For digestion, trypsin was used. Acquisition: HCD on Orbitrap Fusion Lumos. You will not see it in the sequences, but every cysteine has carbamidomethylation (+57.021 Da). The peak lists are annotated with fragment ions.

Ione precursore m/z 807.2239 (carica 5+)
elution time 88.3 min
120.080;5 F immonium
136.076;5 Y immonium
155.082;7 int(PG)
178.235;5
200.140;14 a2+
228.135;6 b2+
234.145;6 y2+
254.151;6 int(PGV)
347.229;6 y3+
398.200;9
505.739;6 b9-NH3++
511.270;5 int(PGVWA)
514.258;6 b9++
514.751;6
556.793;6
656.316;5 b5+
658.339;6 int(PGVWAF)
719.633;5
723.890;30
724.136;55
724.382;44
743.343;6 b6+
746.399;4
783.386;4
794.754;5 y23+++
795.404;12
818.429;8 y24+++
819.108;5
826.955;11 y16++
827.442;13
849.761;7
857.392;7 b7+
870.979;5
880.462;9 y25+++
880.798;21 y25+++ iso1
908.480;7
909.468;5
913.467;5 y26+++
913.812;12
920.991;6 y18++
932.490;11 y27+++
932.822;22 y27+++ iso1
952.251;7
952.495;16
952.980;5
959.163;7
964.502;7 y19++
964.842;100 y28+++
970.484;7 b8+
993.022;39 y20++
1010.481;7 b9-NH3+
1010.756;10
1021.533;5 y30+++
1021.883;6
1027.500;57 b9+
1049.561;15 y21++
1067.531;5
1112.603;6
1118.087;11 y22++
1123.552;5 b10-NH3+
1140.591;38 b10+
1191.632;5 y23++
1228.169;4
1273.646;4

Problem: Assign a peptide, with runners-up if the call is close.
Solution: NLYQHSNLGIPGVWAFHIGSTSPLDNVRPATIGGDLSK - 0.99

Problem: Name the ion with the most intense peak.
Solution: The ion at m/z 964.842 is y28+++, corresponding to the last 28 residues (PGVWAFHIGSTSPLDNVRPATIGGDLSK), charge 3+.

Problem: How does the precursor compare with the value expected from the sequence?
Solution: With a calculated m/z of 807.2203, the error comes to +4.4 ppm.